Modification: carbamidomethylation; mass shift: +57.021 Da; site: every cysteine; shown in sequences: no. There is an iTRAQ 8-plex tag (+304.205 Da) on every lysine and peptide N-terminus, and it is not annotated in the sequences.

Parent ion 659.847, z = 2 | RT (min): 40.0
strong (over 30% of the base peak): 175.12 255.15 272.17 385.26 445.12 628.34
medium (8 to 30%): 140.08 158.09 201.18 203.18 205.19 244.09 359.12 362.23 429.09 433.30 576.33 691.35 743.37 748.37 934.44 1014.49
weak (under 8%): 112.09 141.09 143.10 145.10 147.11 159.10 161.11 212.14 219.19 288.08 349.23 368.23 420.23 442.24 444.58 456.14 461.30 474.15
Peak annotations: 175.12 -> y1 | 272.17 -> y2 | 385.26 -> y3 | 628.34 -> y6 | 743.37 -> y7 | 362.23 -> b1 | 461.30 -> b2 | 576.33 -> b3 | 691.35 -> b4 | 748.37 -> b5 | 934.44 -> b7 | 158.09 -> y1-NH3 | 255.15 -> y2-NH3 | 368.23 -> y3-NH3 | 433.30 -> a2 | 244.09 -> internal DGA | 288.08 -> internal DDG | 359.12 -> internal DDGA | 112.09 -> imm. R-NH3
Best match: GVDDGADIPR
Probability correct: 0.99
Competing matches: nothing close
Chemical formula: C48[13C]7H91N16[15N]O20; Bond coverage: 8 of 9; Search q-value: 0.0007; Source protein: IQ motif and SEC7 domain-containing protein 3 (Iqsec3, Q76M68); Location: 817-826; Observed mass: 1317.679 Da; Residues the ladder does not order: A6-D7

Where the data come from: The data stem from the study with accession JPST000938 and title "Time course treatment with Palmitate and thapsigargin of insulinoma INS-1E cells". Taxonomy: Rattus rattus. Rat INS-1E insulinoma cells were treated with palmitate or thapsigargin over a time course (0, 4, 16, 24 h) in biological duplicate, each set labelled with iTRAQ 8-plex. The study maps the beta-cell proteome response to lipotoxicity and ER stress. Sample conditions: material: INS-1E insulinoma cells; strain: INS-1E. Digestion of the proteins employed trypsin. The instrument in this experiment was LTQ Orbitrap Velos; ions were fragmented by HCD.